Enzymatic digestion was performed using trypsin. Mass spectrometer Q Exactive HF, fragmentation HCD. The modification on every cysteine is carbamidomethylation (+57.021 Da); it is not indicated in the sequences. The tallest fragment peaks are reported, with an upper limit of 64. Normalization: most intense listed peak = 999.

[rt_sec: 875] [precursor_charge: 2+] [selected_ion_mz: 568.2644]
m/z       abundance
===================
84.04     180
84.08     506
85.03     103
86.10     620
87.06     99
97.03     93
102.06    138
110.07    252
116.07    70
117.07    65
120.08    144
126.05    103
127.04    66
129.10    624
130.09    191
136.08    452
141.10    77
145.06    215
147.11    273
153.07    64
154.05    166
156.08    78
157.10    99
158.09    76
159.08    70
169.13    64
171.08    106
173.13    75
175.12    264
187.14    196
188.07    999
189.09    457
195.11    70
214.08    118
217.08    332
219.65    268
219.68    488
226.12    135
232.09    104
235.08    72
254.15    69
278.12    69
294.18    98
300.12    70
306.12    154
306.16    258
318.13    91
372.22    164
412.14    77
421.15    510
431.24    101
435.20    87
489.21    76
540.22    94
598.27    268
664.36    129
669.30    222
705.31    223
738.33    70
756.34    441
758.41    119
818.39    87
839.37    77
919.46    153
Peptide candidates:
* SETINCHFK (prob. 99%)
Calculated monoisotopic mass: 1134.5128 Da; Error: +1.3 ppm; Bonds covered: 6 of 8; Measured neutral mass: 1134.514 Da; Stretches of unproven order: S1-E2, N5-C6
Ion assignments:
y1	147.11
y2	294.18
y3	431.24
y5	705.31
y6	818.39
y7	919.46
b2	217.08
b3	318.13
y1-H2O	129.10
y1-NH3	130.09
b3-H2O	300.12
a2	189.09
int(NCH)	412.14
Imm-E-H2O	84.04
Imm-K-NH3	84.08
Imm-L/I	86.10
Imm-N	87.06
Imm-E	102.06
Imm-H	110.07
Imm-F	120.08